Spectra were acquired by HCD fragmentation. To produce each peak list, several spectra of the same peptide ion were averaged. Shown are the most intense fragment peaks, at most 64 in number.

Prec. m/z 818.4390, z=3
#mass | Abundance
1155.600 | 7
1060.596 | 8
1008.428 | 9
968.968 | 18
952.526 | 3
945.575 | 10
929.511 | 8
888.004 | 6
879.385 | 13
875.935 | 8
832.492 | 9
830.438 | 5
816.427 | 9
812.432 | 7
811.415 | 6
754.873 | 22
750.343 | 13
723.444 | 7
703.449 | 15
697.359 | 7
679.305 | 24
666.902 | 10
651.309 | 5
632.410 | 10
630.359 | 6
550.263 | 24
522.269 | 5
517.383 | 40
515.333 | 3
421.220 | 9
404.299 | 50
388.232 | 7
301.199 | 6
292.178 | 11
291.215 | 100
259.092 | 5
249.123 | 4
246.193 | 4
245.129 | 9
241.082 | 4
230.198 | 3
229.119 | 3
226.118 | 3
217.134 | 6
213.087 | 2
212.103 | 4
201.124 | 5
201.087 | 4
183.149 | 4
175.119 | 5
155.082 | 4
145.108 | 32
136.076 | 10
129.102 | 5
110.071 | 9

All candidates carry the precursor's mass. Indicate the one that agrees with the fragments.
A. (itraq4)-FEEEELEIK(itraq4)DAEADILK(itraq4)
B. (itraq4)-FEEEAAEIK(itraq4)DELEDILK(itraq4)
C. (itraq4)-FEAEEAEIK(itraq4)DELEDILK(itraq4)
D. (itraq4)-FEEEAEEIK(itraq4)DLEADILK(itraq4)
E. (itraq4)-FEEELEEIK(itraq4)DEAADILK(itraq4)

Choose D, (itraq4)-FEEEAEEIK(itraq4)DLEADILK(itraq4). Matched b and y ions by option: 15 for A, 12 for B, 8 for C, 24 for D and 13 for E.

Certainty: 0.99
Explained peaks: 291.215 (y1); 404.299 (y2); 517.383 (y3); 632.410 (y4); 703.449 (y5); 832.492 (y6); 945.575 (y7); 1060.596 (y8); 666.902 (y9²⁺); 723.444 (y10²⁺); 888.004 (y13²⁺); 952.526 (y14²⁺); 292.178 (b1); 421.220 (b2); 550.263 (b3); 679.305 (b4); 750.343 (b5); 879.385 (b6); 1008.428 (b7); 697.359 (b9²⁺); 754.873 (b10²⁺); 811.415 (b11²⁺); 875.935 (b12²⁺); 968.968 (b14²⁺); 522.269 (a3); 651.309 (a4); 812.432 (precursor-H2O³⁺); 201.087 (internal-EA); 201.124 (internal-DL-CO); 229.119 (internal-DL); 241.082 (internal-EE-H2O); 259.092 (internal-EE); 388.232 (internal-K(itraq4)D); 515.333 (internal-EIK(itraq4)); 630.359 (internal-EIK(itraq4)D); 145.108 (intact tag)